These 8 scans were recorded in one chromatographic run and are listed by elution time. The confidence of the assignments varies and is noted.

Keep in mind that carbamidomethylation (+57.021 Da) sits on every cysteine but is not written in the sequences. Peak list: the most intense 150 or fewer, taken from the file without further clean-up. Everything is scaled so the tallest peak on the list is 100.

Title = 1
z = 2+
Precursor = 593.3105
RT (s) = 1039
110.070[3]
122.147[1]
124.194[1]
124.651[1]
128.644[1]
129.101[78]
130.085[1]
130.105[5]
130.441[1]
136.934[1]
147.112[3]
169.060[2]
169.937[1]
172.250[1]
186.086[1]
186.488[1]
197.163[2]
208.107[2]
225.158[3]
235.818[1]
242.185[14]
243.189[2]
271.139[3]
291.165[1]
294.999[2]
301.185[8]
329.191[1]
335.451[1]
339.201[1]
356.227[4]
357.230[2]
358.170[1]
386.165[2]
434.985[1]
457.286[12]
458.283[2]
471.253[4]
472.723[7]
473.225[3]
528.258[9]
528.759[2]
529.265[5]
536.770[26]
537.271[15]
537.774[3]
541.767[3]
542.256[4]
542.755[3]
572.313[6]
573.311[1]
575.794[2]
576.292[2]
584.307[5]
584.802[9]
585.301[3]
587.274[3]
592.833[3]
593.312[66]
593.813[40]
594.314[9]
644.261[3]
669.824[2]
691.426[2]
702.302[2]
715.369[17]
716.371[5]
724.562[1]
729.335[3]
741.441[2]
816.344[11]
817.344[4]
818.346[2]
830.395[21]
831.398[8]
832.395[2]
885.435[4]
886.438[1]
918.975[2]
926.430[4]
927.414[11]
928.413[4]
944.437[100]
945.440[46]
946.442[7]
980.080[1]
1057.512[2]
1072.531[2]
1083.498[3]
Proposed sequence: LKNDE[Methyl]DRPGK
Posterior probability: 90%
Precursor error: -7.2 ppm
Cleavages seen: 8 of 9
From protein: Proline--tRNA ligase (proS, A5FA31)
Taxon: Flavobacterium johnsoniae
Matched peaks:
m/z 147.112: y1 +K
m/z 301.185: y3 +PG
m/z 457.286: y4 +R
m/z 572.313: y5 +D
m/z 715.369: y6 +E[Methyl]
m/z 830.395: y7 +D
m/z 944.437: y8 +N
m/z 472.723: y8++
m/z 1072.531: y9 +K
m/z 536.770: y9++
m/z 242.185: b2 +LK
m/z 356.227: b3 +N
m/z 471.253: b4 +D
m/z 729.335: b6 +E[Methyl]D
m/z 885.435: b7 +R
m/z 129.101: y1-H2O
m/z 130.085: y1-NH3
m/z 926.430: y8-H2O
m/z 927.414: y8-NH3
m/z 528.258: y9-NH3++
m/z 225.158: b2-NH3
m/z 339.201: b3-NH3
m/z 584.307: p-H2O++
m/z 584.802: p-NH3++
m/z 593.312: p++
m/z 358.170: internal KND
m/z 130.105: y1-H2O isotope
m/z 243.189: b2 isotope
m/z 357.230: b3 isotope
m/z 473.225: y8++ isotope
m/z 528.759: y9-NH3++ isotope
m/z 537.271: y9++ isotope
m/z 537.774: y9++ 2nd isotope
m/z 573.311: y5 isotope
m/z 585.301: p-NH3++ isotope
m/z 593.813: p++ isotope
m/z 594.314: p++ 2nd isotope
m/z 716.371: y6 isotope
m/z 831.398: y7 isotope
m/z 832.395: y7 2nd isotope
m/z 886.438: b7 isotope
m/z 928.413: y8-NH3 isotope
m/z 945.440: y8 isotope
m/z 946.442: y8 2nd isotope

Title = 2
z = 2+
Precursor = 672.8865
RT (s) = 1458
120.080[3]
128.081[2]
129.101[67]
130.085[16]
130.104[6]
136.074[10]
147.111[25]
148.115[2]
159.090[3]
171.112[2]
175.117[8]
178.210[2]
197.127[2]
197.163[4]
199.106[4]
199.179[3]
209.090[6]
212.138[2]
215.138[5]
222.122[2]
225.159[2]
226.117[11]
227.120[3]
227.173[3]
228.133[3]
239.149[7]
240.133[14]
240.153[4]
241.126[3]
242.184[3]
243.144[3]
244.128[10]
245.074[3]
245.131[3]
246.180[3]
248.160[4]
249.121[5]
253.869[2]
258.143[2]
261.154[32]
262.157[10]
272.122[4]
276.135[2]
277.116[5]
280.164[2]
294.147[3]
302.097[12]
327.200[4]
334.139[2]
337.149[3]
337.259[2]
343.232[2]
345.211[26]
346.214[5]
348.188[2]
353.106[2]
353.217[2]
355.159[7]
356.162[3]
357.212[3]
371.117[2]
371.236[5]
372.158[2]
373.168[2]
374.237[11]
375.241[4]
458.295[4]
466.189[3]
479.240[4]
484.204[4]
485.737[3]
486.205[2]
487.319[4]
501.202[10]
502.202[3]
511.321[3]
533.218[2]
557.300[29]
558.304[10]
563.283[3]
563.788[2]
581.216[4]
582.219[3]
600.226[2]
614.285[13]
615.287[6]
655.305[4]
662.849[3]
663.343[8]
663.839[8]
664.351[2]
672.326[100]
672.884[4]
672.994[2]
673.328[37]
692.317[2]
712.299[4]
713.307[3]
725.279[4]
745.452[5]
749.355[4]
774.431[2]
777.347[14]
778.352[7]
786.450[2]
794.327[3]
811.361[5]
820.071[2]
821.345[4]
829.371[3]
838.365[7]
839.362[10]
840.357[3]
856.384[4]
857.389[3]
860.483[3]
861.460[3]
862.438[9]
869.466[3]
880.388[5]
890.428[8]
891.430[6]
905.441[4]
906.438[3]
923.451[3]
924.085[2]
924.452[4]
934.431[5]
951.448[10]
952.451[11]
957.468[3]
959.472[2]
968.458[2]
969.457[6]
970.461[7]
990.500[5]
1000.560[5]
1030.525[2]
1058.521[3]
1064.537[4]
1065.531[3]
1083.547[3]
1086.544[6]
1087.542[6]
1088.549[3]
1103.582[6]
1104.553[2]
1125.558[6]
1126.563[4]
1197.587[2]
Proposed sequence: KLIESNTTIPTK
Posterior probability: 99%
Precursor error: -5.6 ppm
Cleavages seen: 8 of 11
From protein: Chaperone protein DnaK (dnaK, A5FGL1)
Taxon: Flavobacterium johnsoniae
Matched peaks:
m/z 147.111: y1 +K
m/z 248.160: y2 +T
m/z 345.211: y3 +P
m/z 458.295: y4 +I
m/z 774.431: y7 +NTT
m/z 861.460: y8 +S
m/z 990.500: y9 +E
m/z 1103.582: y10 +I
m/z 242.184: b2 +KL
m/z 1000.560: b9
m/z 129.101: y1-H2O
m/z 130.085: y1-NH3
m/z 327.200: y3-H2O
m/z 225.159: b2-NH3
m/z 337.259: b3-H2O
m/z 869.466: b8-H2O
m/z 672.884: p++
m/z 130.104: y1-H2O isotope
m/z 148.115: y1 isotope
m/z 346.214: y3 isotope

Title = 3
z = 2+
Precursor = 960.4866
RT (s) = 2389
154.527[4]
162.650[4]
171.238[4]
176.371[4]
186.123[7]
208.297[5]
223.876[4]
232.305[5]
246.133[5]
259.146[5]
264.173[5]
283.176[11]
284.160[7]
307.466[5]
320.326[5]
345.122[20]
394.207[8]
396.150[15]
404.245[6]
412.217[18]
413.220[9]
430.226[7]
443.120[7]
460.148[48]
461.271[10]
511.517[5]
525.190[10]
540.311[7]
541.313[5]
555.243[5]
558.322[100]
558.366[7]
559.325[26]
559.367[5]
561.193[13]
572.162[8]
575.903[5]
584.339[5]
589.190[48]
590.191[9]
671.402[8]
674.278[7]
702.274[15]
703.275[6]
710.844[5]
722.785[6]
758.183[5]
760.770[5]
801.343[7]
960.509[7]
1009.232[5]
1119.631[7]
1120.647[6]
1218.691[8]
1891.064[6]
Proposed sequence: [Acetyl]-MGNDEIVFTSLIPGKEK
Posterior probability: 90%
Precursor error: -6.4 ppm
Cleavages seen: 9 of 16
From protein: DUF306 domain-containing protein (Fjoh_4623, A5FB06)
Taxon: Flavobacterium johnsoniae
Matched peaks:
m/z 404.245: y3 +KEK
m/z 461.271: y4 +G
m/z 558.322: y5 +P
m/z 671.402: y6 +I
m/z 1119.631: y10
m/z 1218.691: y11 +V
m/z 345.122: b3 +[Acetyl]-MGN
m/z 460.148: b4 +D
m/z 589.190: b5 +E
m/z 702.274: b6 +I
m/z 801.343: b7 +V
m/z 540.311: y5-H2O
m/z 443.120: b4-NH3
m/z 572.162: b5-NH3
m/z 561.193: a5
m/z 674.278: a6
m/z 186.123: internal GK
m/z 283.176: internal PGK
m/z 412.217: internal PGKE
m/z 413.220: internal PGKE isotope
m/z 541.313: y5-H2O isotope
m/z 559.325: y5 isotope
m/z 590.191: b5 isotope
m/z 703.275: b6 isotope

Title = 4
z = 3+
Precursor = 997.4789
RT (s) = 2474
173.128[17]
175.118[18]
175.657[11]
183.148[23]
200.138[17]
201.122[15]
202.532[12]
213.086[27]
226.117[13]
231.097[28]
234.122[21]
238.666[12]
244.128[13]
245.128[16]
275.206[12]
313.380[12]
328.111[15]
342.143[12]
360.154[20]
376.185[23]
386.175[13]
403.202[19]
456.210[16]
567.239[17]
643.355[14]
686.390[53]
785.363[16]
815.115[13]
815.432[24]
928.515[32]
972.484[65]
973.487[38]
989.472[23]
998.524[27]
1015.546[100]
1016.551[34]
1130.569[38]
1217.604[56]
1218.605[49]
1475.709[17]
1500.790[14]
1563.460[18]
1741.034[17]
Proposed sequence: ETFLDFVHPDDKETVSN[Deamidated]SIEGIINNR
Posterior probability: 90%
Precursor error: -5.2 ppm
Cleavages seen: 10 of 25
From protein: histidine kinase (Fjoh_2316, A5FHH5)
Taxon: Flavobacterium johnsoniae
Matched peaks:
m/z 175.118: y1 +R
m/z 403.202: y3 +NN
m/z 686.390: y6 +GII
m/z 815.432: y7 +E
m/z 928.515: y8 +I
m/z 1015.546: y9 +S
m/z 1130.569: y10 +N[Deamidated]
m/z 1217.604: y11 +S
m/z 231.097: b2 +ET
m/z 989.472: b8
m/z 386.175: y3-NH3
m/z 213.086: b2-H2O
m/z 360.154: b3-H2O
m/z 173.128: internal TV-CO
m/z 201.122: internal TV
m/z 244.128: internal DK
m/z 328.111: internal PDD
m/z 376.185: internal FLD
m/z 1016.551: y9 isotope
m/z 1218.605: y11 isotope

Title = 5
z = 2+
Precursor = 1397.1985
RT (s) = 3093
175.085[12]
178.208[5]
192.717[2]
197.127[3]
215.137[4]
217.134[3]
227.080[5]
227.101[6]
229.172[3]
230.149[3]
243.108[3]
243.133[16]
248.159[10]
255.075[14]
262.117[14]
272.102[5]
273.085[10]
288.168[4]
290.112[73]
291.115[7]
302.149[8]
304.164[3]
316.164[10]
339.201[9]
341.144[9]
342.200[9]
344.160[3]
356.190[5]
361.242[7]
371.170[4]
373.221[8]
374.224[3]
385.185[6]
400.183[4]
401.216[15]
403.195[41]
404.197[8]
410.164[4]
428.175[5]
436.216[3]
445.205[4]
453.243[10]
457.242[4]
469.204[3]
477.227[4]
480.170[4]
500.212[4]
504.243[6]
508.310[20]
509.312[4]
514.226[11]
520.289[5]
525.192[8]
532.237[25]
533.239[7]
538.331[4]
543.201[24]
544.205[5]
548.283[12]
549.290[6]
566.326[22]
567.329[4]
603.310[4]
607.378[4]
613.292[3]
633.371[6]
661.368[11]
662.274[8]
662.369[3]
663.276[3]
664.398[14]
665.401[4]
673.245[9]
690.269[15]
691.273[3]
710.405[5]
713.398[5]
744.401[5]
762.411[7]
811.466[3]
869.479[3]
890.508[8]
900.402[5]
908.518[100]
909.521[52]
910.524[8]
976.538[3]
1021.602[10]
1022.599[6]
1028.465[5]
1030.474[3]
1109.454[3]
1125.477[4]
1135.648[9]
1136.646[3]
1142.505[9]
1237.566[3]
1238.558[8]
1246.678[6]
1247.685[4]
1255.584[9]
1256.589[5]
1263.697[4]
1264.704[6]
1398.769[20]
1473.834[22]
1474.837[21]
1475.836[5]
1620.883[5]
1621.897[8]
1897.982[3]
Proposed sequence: SW[Oxidation]LEVPENSDFPIQNIPFGVFLTK
Posterior probability: 75%
Matched peaks:
m/z 248.159: y2 +TK
m/z 361.242: y3 +L
m/z 508.310: y4 +F
m/z 607.378: y5 +V
m/z 664.398: y6 +G
m/z 811.466: y7 +F
m/z 908.518: y8 +P
m/z 1021.602: y9 +I
m/z 1135.648: y10 +N
m/z 1263.697: y11 +Q
m/z 1473.834: y13 +PI
m/z 290.112: b2 +SW[Oxidation]
m/z 403.195: b3 +L
m/z 532.237: b4 +E
m/z 230.149: y2-H2O
m/z 890.508: y8-H2O
m/z 1246.678: y11-NH3
m/z 272.102: b2-H2O
m/z 385.185: b3-H2O
m/z 514.226: b4-H2O
m/z 613.292: b5-H2O
m/z 262.117: a2
m/z 504.243: a4
m/z 197.127: internal VP
m/z 215.137: internal LT
m/z 227.101: internal PE
m/z 243.108: internal QN
m/z 243.133: internal LE
m/z 288.168: internal W[Oxidation]L-CO
m/z 302.149: internal PFG
m/z 304.164: internal FGV
m/z 316.164: internal W[Oxidation]L
m/z 339.201: internal PIQ
m/z 341.144: internal PEN
m/z 342.200: internal LEV
m/z 356.190: internal IQN
m/z 401.216: internal PFGV
m/z 428.175: internal PENS
m/z 445.205: internal W[Oxidation]LE
m/z 453.243: internal PIQN
m/z 543.201: internal PENSD
m/z 548.283: internal PFGVF
m/z 566.326: internal PIQNI
m/z 661.368: internal PFGVFL
m/z 690.269: internal PENSDF
m/z 291.115: b2 isotope
m/z 404.197: b3 isotope
m/z 509.312: y4 isotope
m/z 533.239: b4 isotope
m/z 544.205: internal PENSD isotope
m/z 549.290: internal PFGVF isotope
m/z 567.329: internal PIQNI isotope
m/z 662.369: internal PFGVFL isotope
m/z 665.401: y6 isotope
m/z 691.273: internal PENSDF isotope
m/z 909.521: y8 isotope
m/z 910.524: y8 2nd isotope
m/z 1022.599: y9 isotope
m/z 1136.646: y10 isotope
m/z 1247.685: y11-NH3 isotope
m/z 1264.704: y11 isotope
m/z 1474.837: y13 isotope
m/z 1475.836: y13 2nd isotope

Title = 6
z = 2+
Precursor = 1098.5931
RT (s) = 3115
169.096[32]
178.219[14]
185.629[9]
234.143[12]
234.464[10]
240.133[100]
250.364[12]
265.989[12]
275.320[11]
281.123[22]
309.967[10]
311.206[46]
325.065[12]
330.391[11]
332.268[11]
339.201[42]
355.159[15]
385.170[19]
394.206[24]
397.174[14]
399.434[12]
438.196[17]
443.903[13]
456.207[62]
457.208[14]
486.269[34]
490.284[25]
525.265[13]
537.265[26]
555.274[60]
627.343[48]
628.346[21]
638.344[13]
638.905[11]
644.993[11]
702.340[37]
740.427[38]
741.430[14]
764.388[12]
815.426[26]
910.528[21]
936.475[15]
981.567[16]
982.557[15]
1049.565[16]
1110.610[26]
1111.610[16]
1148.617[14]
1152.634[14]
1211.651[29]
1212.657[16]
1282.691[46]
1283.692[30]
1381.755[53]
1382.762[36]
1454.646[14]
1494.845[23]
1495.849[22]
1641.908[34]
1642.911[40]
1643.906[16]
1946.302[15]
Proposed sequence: TDPAAVFIVATEAGILHE[Methyl]LSK
Posterior probability: 90%
Precursor error: -5.5 ppm
Cleavages seen: 14 of 20
From protein: Quinolinate synthase (nadA, A5FCK1)
Taxon: Flavobacterium johnsoniae
Matched peaks:
m/z 234.143: y2 +SK
m/z 490.284: y4 +E[Methyl]L
m/z 627.343: y5 +H
m/z 740.427: y6 +L
m/z 910.528: y8 +GI
m/z 981.567: y9 +A
m/z 1110.610: y10 +E
m/z 1211.651: y11 +T
m/z 1282.691: y12 +A
m/z 1381.755: y13 +V
m/z 1494.845: y14 +I
m/z 1641.908: y15 +F
m/z 385.170: b4
m/z 456.207: b5 +A
m/z 555.274: b6 +V
m/z 702.340: b7 +F
m/z 815.426: b8 +I
m/z 438.196: b5-H2O
m/z 537.265: b6-H2O
m/z 169.096: internal PA
m/z 240.133: internal PAA
m/z 281.123: internal HE[Methyl]
m/z 339.201: internal PAAV
m/z 355.159: internal DPAA
m/z 394.206: internal LHE[Methyl]
m/z 486.269: internal PAAVF
m/z 457.208: b5 isotope
m/z 628.346: y5 isotope
m/z 741.430: y6 isotope
m/z 1111.610: y10 isotope
m/z 1212.657: y11 isotope
m/z 1283.692: y12 isotope
m/z 1382.762: y13 isotope
m/z 1495.849: y14 isotope
m/z 1642.911: y15 isotope
m/z 1643.906: y15 2nd isotope

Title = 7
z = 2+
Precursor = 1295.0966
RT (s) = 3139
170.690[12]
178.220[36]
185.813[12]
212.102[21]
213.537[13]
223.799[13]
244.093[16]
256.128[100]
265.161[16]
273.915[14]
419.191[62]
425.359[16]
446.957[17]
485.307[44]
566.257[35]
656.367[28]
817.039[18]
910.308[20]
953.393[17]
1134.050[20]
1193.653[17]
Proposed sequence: [Delta:H(2)C(2)]-TQYFLSDCIDM[Oxidation]IFEQGNPAGIK
Posterior probability: 40%
Matched peaks:
m/z 485.307: y5
m/z 656.367: y7 +GN
m/z 256.128: b2 +[Delta:H(2)C(2)]-TQ
m/z 419.191: b3 +Y
m/z 566.257: b4 +F
m/z 212.102: internal NP

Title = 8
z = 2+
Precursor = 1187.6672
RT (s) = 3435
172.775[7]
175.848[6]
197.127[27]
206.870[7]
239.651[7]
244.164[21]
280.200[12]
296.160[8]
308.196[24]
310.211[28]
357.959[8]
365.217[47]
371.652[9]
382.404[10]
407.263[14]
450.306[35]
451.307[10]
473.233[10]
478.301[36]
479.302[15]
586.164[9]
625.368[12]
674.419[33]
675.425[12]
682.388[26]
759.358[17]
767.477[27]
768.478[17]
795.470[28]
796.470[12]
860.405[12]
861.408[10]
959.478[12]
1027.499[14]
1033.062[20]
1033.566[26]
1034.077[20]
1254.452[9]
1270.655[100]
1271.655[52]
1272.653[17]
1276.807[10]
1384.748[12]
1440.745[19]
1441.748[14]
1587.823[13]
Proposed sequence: [Delta:H(2)C(2)]-LGLPPLGIFGIPLTVTGTQDNPK
Posterior probability: 85%
Precursor error: -4.6 ppm
Cleavages seen: 11 of 22
From protein: AsmA family protein (Fjoh_1548, A5FJN3)
Taxon: Flavobacterium johnsoniae
Matched peaks:
m/z 244.164: y2 +PK
m/z 473.233: y4 +DN
m/z 759.358: y7 +GTQ
m/z 860.405: y8 +T
m/z 959.478: y9 +V
m/z 1270.655: y12 +PLT
m/z 1587.823: y15 +FGI
m/z 1033.062: y20++
m/z 197.127: b2 +[Delta:H(2)C(2)]-LG
m/z 310.211: b3 +L
m/z 407.263: b4 +P
m/z 674.419: b7 +PLG
m/z 308.196: internal LPP
m/z 365.217: internal GLPP
m/z 478.301: internal PPLGI
m/z 625.368: internal PPLGIF
m/z 479.302: internal PPLGI isotope
m/z 675.425: b7 isotope
m/z 861.408: y8 isotope
m/z 1033.566: y20++ isotope
m/z 1271.655: y12 isotope
m/z 1272.653: y12 2nd isotope

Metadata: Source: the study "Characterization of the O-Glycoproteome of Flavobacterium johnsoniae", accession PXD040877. The biological source of the sample is Flavobacterium johnsoniae UW101. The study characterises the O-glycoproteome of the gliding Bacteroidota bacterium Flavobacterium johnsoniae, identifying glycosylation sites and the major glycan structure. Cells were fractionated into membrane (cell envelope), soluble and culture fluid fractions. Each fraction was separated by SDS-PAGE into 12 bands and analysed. Experimental condition: strain: UW101; material: soluble fraction; extract: SDS-PAGE gel bands, trypsin digest. For digestion, trypsin was used. Acquired on Orbitrap Fusion Lumos.